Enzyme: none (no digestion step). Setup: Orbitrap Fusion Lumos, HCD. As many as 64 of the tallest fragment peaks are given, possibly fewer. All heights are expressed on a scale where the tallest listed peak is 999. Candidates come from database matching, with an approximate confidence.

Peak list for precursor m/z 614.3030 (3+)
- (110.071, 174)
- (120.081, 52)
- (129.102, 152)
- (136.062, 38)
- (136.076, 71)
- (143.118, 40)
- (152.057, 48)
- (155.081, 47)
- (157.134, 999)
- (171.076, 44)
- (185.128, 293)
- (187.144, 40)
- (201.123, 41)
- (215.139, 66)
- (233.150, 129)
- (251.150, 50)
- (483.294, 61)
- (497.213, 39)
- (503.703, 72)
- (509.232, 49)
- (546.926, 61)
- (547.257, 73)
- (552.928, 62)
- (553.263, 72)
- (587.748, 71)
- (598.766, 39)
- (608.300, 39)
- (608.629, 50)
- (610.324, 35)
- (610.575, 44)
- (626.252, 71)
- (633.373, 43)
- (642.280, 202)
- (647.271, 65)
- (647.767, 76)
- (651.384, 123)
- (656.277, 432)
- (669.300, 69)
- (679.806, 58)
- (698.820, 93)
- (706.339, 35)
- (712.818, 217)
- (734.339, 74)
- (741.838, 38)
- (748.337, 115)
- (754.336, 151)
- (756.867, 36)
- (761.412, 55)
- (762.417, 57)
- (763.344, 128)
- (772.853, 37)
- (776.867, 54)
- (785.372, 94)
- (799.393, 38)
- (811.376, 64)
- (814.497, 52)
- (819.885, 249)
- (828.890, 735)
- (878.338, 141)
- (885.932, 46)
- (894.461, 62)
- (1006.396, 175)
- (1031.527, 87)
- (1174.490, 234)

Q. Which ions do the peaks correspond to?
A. 110.071: immonium H; 157.134: a2; 185.128: b2; 201.123: internal-LS; 215.139: y2-H2O; 233.150: y2; 251.150: internal-HL; 483.294: y4; 552.928: y15+++; 553.263: y15+++ 13C; 608.300: prec-H2O+++; 608.629: prec-NH3+++; 633.373: y6-H2O; 651.384: y6; 679.806: b13++; 706.339: y12++; 748.337: b14++; 756.867: y13++; 762.417: y7-NH3; 776.867: y14-NH3++; 785.372: y14++; 819.885: y15-H2O++; 828.890: y15++; 894.461: y8; 1031.527: y9

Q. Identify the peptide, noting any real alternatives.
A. ALSGTNHEHDQPAHLTL - very high, 99%